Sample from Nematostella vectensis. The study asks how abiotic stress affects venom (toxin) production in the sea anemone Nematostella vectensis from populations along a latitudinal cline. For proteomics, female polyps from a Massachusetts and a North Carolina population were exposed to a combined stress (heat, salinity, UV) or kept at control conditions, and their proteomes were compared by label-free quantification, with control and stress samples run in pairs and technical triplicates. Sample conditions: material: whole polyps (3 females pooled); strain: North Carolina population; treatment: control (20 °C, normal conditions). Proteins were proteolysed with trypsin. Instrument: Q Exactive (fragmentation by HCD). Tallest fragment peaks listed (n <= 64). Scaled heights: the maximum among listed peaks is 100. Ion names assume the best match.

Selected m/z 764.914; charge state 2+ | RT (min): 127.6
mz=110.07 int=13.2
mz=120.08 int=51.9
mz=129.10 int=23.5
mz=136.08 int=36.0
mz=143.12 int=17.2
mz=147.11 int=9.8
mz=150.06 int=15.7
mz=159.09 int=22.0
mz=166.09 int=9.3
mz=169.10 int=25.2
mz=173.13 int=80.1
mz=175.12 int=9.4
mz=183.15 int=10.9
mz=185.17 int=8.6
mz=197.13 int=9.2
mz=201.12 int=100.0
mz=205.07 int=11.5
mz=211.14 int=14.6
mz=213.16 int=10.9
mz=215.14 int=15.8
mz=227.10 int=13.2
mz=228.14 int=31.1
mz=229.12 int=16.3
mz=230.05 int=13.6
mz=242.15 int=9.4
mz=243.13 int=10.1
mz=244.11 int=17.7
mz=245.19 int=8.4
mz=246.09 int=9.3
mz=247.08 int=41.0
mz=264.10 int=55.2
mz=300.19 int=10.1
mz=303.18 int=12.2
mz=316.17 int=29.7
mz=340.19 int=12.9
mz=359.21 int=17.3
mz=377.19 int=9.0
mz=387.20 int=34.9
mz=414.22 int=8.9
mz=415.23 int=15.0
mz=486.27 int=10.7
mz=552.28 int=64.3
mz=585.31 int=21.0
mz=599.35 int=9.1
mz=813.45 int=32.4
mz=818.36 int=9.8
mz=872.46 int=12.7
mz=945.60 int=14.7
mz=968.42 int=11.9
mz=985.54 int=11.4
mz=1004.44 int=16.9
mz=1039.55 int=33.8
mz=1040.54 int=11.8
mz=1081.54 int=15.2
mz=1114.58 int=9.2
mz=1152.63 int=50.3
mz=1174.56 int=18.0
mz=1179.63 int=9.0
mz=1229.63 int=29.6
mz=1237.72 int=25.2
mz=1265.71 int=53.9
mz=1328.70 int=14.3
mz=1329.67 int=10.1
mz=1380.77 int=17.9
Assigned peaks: 150.06 (y1), 173.13 (a2), 185.17 (int LV-CO), 201.12 (b2), 213.16 (int LV), 215.14 (int EL-CO), 227.10 (int PE), 228.14 (int IN), 243.13 (int EL), 246.09 (y2-H2O), 247.08 (y2-NH3), 264.10 (y2), 300.19 (b3), 340.19 (int PEI), 377.19 (y3), 813.45 (b7), 872.46 (y7), 1039.55 (b9), 1152.63 (b10), 1229.63 (y10), 1237.72 (a11), 1265.71 (b11), 1328.70 (y11)
Call: SLVDELRPEIINM
How sure: 99%
Not ruled out: none close
PTMs: none
Calculated monoisotopic mass: 1527.7967 Da
Bond coverage: 8 of 12
Protein: Small ribosomal subunit protein RACK1 (NEMVEDRAFT_v1g167953, A7S9A5)
Location: 265-277
Organism: Nematostella vectensis